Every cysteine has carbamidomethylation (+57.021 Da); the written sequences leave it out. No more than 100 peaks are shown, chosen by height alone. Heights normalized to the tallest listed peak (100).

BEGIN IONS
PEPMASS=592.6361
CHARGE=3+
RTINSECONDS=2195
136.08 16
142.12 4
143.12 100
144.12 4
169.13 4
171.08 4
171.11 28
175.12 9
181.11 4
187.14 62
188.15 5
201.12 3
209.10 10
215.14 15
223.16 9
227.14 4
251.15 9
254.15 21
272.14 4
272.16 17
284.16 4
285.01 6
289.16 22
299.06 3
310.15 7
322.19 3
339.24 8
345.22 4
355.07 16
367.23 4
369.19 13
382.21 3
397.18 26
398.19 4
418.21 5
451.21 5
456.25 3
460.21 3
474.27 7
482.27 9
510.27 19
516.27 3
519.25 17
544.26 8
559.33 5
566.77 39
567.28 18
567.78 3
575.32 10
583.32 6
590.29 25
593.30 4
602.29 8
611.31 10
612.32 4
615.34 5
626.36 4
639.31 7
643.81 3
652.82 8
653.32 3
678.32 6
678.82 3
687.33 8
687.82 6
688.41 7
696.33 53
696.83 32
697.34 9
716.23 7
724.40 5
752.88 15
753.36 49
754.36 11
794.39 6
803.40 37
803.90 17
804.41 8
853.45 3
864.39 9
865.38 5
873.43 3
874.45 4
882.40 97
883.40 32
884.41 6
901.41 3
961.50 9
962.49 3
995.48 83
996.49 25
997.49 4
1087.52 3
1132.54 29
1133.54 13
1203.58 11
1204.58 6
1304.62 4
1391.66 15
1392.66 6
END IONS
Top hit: GITISTAHIEYATENR, probability 99%
Precursor mass error: +0.8 ppm | Protein: Elongation factor Tu (FUG_LOCUS122190, A0A2H3HLZ4) | Location: 103-118 | Order taken from the database: G1-I2
Interpreted peaks: imm. Y at 136.08; a2 at 143.12; a2 isotope at 144.12; b2 at 171.11; y1 at 175.12; int AH-CO at 181.11; int IT-CO at 187.14; int IT-CO isotope at 188.15; int IS at 201.12; int AH at 209.10; int IT at 215.14; int HI-CO at 223.16; int HI at 251.15; b3-H2O at 254.15; y2-NH3 at 272.14; b3 at 272.16; y2 at 289.16; int TAH at 310.15; int AHI at 322.19; b4-H2O at 367.23; b8-H2O++ at 382.21; int STAH at 397.18; int STAH isotope at 398.19; y3 at 418.21; y4 at 519.25; y9++ at 566.77; y9++ isotope at 567.28; y9++ 2nd isotope at 567.78; y5 at 590.29; y10++ at 602.29; b7-H2O at 626.36; y11-H2O++ at 643.81; y11++ at 652.82; y11++ isotope at 653.32; y12-H2O++ at 687.33; y12-H2O++ isotope at 687.82; y12++ at 696.33; y12++ isotope at 696.83; y12++ 2nd isotope at 697.34; y13++ at 752.88; y6 at 753.36; y6 isotope at 754.36; y14-H2O++ at 794.39; y14++ at 803.40; y14++ isotope at 803.90; y7-H2O at 864.39; y7 at 882.40; y7 isotope at 883.40; y7 2nd isotope at 884.41; y8 at 995.48; y8 isotope at 996.49; y8 2nd isotope at 997.49; y9 at 1132.54; y9 isotope at 1133.54; y10 at 1203.58; y10 isotope at 1204.58; y11 at 1304.62; y12 at 1391.66; y12 isotope at 1392.66

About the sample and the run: Organism(s): Fusarium graminearum. Sample details: extract: stress granule-enriched fraction. Proteins were digested with trypsin. The measurements were made on Q Exactive.